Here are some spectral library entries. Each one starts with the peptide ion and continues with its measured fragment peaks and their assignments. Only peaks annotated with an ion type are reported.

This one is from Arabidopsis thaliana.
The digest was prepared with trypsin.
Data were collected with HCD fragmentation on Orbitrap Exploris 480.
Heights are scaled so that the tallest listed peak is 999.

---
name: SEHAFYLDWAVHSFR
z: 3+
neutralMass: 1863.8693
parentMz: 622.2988
m_z: [120.081, 136.076, 159.092, 546.280, 283.145, 645.348, 716.386, 1017.491, 963.421, 273.644, 354.140, 425.179, 409.220, 902.466, 735.312, 175.120, 572.248, 209.104, 336.131, 1130.580, 311.140, 550.275, 451.737, 323.178, 848.394, 189.088, 443.223, 358.697, 1293.644]
intensity: [999, 970, 831, 820, 639, 590, 509, 371, 335, 320, 311, 300, 299, 253, 246, 203, 197, 173, 161, 141, 132, 127, 123, 123, 113, 110, 97, 92, 87]
assignment: ["Imm-F", "Imm-Y", "Imm-W", "y4", "FY-CO internal", "y5", "y6", "y8", "b8", "y4++", "b3", "b4", "y3", "y7", "b6", "y1", "b5", "HA internal", "b3-H2O", "y9", "FY internal", "y13+++", "y7++", "y5++", "b7", "a2", "y7-NH3++", "y6++", "y10"]
Match confidence: 99%

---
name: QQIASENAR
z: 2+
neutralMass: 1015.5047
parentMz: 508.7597
m_z: [647.313, 760.399, 576.275, 499.756, 240.099, 239.115, 257.126, 353.184, 175.119, 360.199, 489.245, 158.093, 629.302, 352.200, 871.430, 185.129, 888.450, 743.376, 423.237, 229.131, 159.077]
intensity: [999, 730, 610, 465, 320, 292, 138, 112, 110, 95, 75, 61, 55, 46, 41, 38, 38, 38, 38, 36, 30]
assignment: ["y6", "y7", "y5", "prec-H2O++", "b2-NH3", "b2-H2O", "b2", "b3-NH3", "y1", "y3", "y4", "y1-NH3", "y6-H2O", "b3-H2O", "y8-NH3", "IA internal", "y8", "y7-NH3", "b4-H2O", "a2", "AS internal"]
Match confidence: 99%

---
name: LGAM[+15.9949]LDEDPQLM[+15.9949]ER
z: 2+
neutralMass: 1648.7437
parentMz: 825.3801
m_z: [789.394, 725.396, 1148.492, 389.186, 242.151, 1261.577, 1084.493, 1197.579, 904.422, 1033.464, 276.102, 171.113, 969.467, 474.276, 219.080, 793.383, 451.198, 840.423, 175.119, 564.282, 233.133, 261.128, 861.369, 438.273, 325.188, 304.162, 797.370, 617.297, 376.155, 553.301, 502.271, 1015.454]
intensity: [999, 598, 481, 334, 332, 322, 295, 249, 242, 241, 203, 148, 132, 128, 128, 117, 115, 112, 105, 105, 96, 79, 72, 72, 69, 69, 58, 58, 52, 48, 46, 46]
assignment: ["y6", "y6-CH4SO", "y9", "b4", "b3", "y10", "y9-CH4SO", "y10-CH4SO", "y7", "y8", "GAM[+15.9949] internal", "b2", "y8-CH4SO", "a5", "AM[+15.9949] internal", "prec-CH4SO++", "y3", "y7-CH4SO", "y1", "y4", "M[+15.9949]L-CO internal", "M[+15.9949]L internal", "b8", "b5-CH4SO", "b4-CH4SO", "y2", "b8-CH4SO", "b6", "M[+15.9949]LD internal", "b6-CH4SO", "b5", "y8-H2O"]
Match confidence: 99%

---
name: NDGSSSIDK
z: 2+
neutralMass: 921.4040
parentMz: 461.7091
m_z: [693.342, 262.140, 129.103, 808.377, 549.289, 230.078, 202.083, 147.114, 130.087, 636.320, 375.227, 229.119, 270.072]
intensity: [999, 867, 662, 582, 578, 502, 406, 373, 355, 347, 277, 252, 207]
assignment: ["y7", "y2", "y1-H2O", "y8", "y5", "b2", "a2", "y1", "y1-NH3", "y6", "y3", "ID internal", "b3-NH3"]
Match confidence: 99%

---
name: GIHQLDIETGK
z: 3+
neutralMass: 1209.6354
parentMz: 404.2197
m_z: [129.103, 305.183, 664.343, 147.113, 416.215, 204.135, 434.226, 130.087, 143.118, 436.231, 494.236, 547.310, 308.173, 662.338, 186.124, 266.125, 549.316, 159.077, 290.159]
intensity: [999, 980, 861, 775, 697, 652, 633, 597, 441, 416, 340, 337, 316, 223, 200, 191, 178, 149, 140]
assignment: ["y1-H2O", "y3", "b6", "y1", "y4-H2O", "y2", "y4", "y1-NH3", "a2", "b4", "HQLD internal", "y5", "b3", "y6", "y2-H2O", "HQ internal", "b5", "TG internal", "b3-H2O"]
Match confidence: 99%